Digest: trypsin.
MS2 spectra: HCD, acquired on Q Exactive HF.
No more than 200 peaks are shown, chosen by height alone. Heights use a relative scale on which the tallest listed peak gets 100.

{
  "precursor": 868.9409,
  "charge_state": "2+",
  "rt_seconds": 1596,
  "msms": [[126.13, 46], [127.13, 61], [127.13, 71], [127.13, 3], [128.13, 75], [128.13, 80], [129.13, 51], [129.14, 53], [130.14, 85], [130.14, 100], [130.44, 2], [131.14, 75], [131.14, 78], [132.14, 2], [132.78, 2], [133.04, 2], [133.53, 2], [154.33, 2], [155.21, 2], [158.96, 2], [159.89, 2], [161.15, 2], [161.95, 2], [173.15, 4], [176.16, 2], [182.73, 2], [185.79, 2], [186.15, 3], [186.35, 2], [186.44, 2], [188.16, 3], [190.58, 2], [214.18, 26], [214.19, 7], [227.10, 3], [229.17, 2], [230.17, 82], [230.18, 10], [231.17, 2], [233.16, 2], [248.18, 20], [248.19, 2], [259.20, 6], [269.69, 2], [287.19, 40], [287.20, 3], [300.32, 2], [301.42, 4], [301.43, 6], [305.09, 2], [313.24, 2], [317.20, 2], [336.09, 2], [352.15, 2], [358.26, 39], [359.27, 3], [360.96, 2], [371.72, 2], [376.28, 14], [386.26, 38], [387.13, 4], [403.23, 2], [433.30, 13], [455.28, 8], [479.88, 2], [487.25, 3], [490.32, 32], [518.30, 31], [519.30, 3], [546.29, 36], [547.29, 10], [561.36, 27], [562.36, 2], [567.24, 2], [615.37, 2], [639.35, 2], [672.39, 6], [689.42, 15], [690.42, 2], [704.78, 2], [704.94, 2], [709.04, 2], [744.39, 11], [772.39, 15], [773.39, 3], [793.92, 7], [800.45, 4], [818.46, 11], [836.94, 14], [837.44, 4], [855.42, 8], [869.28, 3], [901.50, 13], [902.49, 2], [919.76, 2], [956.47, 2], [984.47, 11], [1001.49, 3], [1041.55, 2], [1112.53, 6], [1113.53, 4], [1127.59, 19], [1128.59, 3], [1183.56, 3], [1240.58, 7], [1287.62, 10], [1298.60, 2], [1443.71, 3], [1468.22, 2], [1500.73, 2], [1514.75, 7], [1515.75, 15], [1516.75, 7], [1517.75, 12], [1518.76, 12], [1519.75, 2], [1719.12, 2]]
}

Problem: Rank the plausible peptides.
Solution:
#1 [TMT6plex]-GVC[Carbamidomethyl]PEM[Oxidation]EQAGGK[TMT6plex] (high, 99%)

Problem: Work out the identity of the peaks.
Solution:
  126.13 tag reporter
  127.13 tag reporter
  127.13 tag reporter
  127.13 tag reporter
  128.13 tag reporter
  128.13 tag reporter
  129.13 tag reporter
  129.14 tag reporter
  130.14 tag reporter
  130.14 tag reporter
  131.14 tag reporter
  131.14 tag reporter
  132.14 tag reporter isotope
  133.04 Imm-C(cam)
  227.10 internal PE
  230.17 intact tag
  231.17 intact tag isotope
  259.20 a1
  287.19 b1
  358.26 a2
  359.27 a2 isotope
  376.28 y1
  386.26 b2
  387.13 internal C[Carbamidomethyl]PE
  433.30 y2
  490.32 y3
  518.30 a3
  519.30 a3 isotope
  546.29 b3
  547.29 b3 isotope
  561.36 y4
  562.36 y4 isotope
  672.39 y5-17
  689.42 y5
  690.42 y5 isotope
  744.39 a5
  772.39 b5
  773.39 b5 isotope
  800.45 y6-18
  818.46 y6
  836.94 precursor-64^2
  837.44 precursor-64^2 isotope
  855.42 b6-64
  901.50 y7-64
  902.49 y7-64 isotope
  984.47 b7-64
  1112.53 b8-64
  1113.53 b8-64 isotope
  1127.59 y9-64
  1128.59 y9-64 isotope
  1183.56 b9-64
  1240.58 b10-64
  1287.62 y10-64